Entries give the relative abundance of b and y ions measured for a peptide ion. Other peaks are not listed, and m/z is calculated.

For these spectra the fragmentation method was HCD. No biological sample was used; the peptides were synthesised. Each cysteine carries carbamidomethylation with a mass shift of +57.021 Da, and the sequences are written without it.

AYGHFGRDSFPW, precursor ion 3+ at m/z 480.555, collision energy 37
205.097 37 y1
235.108 21 b2
292.129 4 b3
302.150 100 y2
395.193 6 b7^2
429.188 19 b4
452.707 52 b8^2
496.223 82 b9^2
569.757 17 b10^2
576.257 12 b5
807.378 6 y6
864.400 8 y7
904.406 42 b8
991.438 35 b9
1011.468 10 y8
1138.506 5 b10

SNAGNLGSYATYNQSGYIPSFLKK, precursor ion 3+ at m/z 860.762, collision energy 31
147.113 8 y1
202.082 72 b2
273.119 20 b3
275.208 16 y2
330.141 6 b4
360.226 2 y6^2
388.292 7 y3
444.184 8 b5
535.360 6 y4
557.268 9 b6
622.392 4 y5
719.445 100 y6
772.909 2 y13^2
832.529 15 y7
858.951 2 y15^2
940.483 4 y16^2
1012.510 5 y18^2
1052.614 15 y9
1139.646 18 y10
1267.704 5 y11
1381.747 11 y12
1544.811 7 y13
1645.858 4 y14

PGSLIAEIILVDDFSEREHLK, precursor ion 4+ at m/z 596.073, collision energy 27
147.113 7 y1
355.198 6 b4
468.282 8 b5
496.588 6 y12^3
534.282 5 y13^3
539.319 7 b6
580.788 12 y9^2
638.302 31 y10^2
668.361 42 b7
687.836 59 y11^2
744.378 100 y12^2
781.445 29 b8
800.920 48 y13^2
857.462 13 y14^2
894.529 9 b9

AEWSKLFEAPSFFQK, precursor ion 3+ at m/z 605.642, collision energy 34
147.113 15 y1
201.087 48 b2
275.171 15 y2
377.200 55 y6^2
412.719 3 y7^2
422.240 23 y3
431.727 1 b7^2
474.198 6 b4
496.248 5 b8^2
569.308 21 y4
580.293 2 b10^2
602.293 5 b5
656.340 38 y5
671.364 10 y11^2
714.880 6 y12^2
715.377 19 b6
753.393 100 y6
807.919 6 y13^2
824.430 29 y7
862.446 13 b7
872.441 1 y14^2
953.473 14 y8
991.488 7 b8
1062.526 3 b9
1100.541 21 y9
1213.625 13 y10
1341.720 2 y11
1428.752 1 y12

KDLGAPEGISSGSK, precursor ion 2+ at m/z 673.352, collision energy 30
147.113 7 y1
234.145 5 y2
244.129 20 b2
291.166 5 y3
357.213 11 b3
378.198 8 y4
414.235 4 b4
431.219 3 y9^2
465.230 19 y5
466.738 1 y10^2
484.756 1 b10^2
485.272 33 b5
551.791 1 y12^2
578.314 3 y6
635.336 13 y7
711.367 3 b7
764.378 3 y8
768.389 2 b8
861.431 100 y9
881.473 6 b9
932.468 11 y10
968.505 3 b10
989.490 33 y11
1055.537 1 b11
1102.574 26 y12
1112.558 2 b12
1199.590 4 b13
1217.601 29 y13

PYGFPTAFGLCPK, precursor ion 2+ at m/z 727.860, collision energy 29
147.113 21 y1
244.166 23 y2
261.123 34 b2
318.145 56 b3
404.196 14 y3
465.213 32 b4
495.758 12 y9^2
562.266 6 b5
569.292 5 y10^2
574.302 13 y5
721.370 26 y6
734.351 9 b7
792.407 8 y7
893.455 16 y8
990.508 100 y9
1194.598 31 y11
1357.661 9 y12

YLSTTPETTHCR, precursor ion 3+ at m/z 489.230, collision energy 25
175.119 1 y1
236.608 1 y3^2
277.155 22 b2
287.132 1 y4^2
335.150 3 y2
337.656 1 y5^2
364.187 2 b3
402.177 1 y6^2
450.703 61 y7^2
465.234 1 b4
472.209 3 y3
501.227 23 y8^2
551.751 7 y9^2
573.256 5 y4
595.267 100 y10^2
651.809 15 y11^2
674.304 6 y5
792.377 2 b7
803.346 2 y6
900.399 27 y7
1001.447 3 y8
1102.495 1 y9

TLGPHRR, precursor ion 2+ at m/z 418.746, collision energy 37
175.119 100 y1
215.139 30 b2
272.160 9 b3
283.169 9 y4^2
311.680 27 y5^2
368.222 10 y6^2

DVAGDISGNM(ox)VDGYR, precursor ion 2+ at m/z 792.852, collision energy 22
175.119 11 y1
215.103 27 b2
286.140 17 b3
338.182 2 y2
343.161 8 b4
395.204 16 y3
458.188 37 b5
507.719 3 y9^2
510.231 17 y4
564.261 5 y10^2
571.272 36 b6
609.299 11 y5
621.775 2 y11^2
650.285 17 y12^2
658.304 16 b7
685.804 71 y13^2
715.326 2 b8
735.338 2 y14^2
756.334 7 y6
829.369 2 b9
870.377 9 y7
927.399 46 y8
976.404 5 b10
1014.431 100 y9
1075.472 3 b11
1127.515 20 y10
1190.499 3 b12
1242.542 7 y11
1299.563 11 y12
1370.600 5 y13
1410.584 1 b14

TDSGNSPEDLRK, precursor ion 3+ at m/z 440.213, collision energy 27
147.113 5 y1
217.082 30 b2
266.166 2 y4^2
379.214 9 y6^2
416.298 5 y3
422.730 11 y7^2
479.751 6 y8^2
508.262 18 y9^2
551.778 100 y10^2
609.291 36 y11^2
660.367 3 y5
757.420 23 y6
844.452 5 y7

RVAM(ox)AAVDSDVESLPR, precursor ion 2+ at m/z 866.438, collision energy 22
175.119 13 y1
272.172 8 y2
472.288 43 y4
700.399 80 y6
830.419 95 b8
902.458 100 y8
1032.478 57 b10
1131.546 7 b11
1260.589 28 b12
1460.705 13 b14